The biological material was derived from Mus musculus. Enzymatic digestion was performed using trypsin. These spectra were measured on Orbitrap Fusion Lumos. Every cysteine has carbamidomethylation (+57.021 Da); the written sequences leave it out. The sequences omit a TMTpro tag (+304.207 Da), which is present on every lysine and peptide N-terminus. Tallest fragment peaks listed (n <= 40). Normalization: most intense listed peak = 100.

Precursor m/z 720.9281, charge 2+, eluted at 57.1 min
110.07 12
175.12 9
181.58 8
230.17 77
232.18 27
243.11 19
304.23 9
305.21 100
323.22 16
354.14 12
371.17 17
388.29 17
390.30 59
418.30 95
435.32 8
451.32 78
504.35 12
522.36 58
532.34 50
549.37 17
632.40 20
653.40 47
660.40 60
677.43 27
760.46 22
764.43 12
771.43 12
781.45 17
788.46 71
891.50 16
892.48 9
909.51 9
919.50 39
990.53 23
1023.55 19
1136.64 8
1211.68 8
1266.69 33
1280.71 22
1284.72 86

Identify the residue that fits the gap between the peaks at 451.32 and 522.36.
For a gap of 71.04, the match is alanine (A), with residue mass 71.04.

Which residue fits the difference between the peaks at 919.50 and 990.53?
Measured gap 71.03 versus residue mass 71.04: a match to alanine (A).

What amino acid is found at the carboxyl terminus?
Lysine (K).

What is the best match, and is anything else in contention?
LNQQMAK
ID confidence: 0.99

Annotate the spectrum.
int. NQ (243.11), cleaved tag (305.21), int. NQQ (371.17), a1 (390.30), b1 (418.30), y1 (451.32), a2 (504.35), y2 (522.36), b2 (532.34), a3 (632.40), y3 (653.40), b3 (660.40), a4 (760.46), y4-NH3 (764.43), b4-NH3 (771.43), y4 (781.45), b4 (788.46), a5 (891.50), y5-NH3 (892.48), y5 (909.51), b5 (919.50), b6 (990.53), y6 (1023.55)

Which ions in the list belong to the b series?
b1, b2, b3, b4, b5 and b6.

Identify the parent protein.
Signal recognition particle subunit SRP54 (Srp54, P14576), residues 458 to 464; number of other genes with the same peptide: 1.

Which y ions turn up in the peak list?
y1, y2, y3, y4, y5 and y6.

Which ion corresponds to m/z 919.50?
m/z 919.50 represents b5, namely the first 5 residues (LNQQM), charge 1+.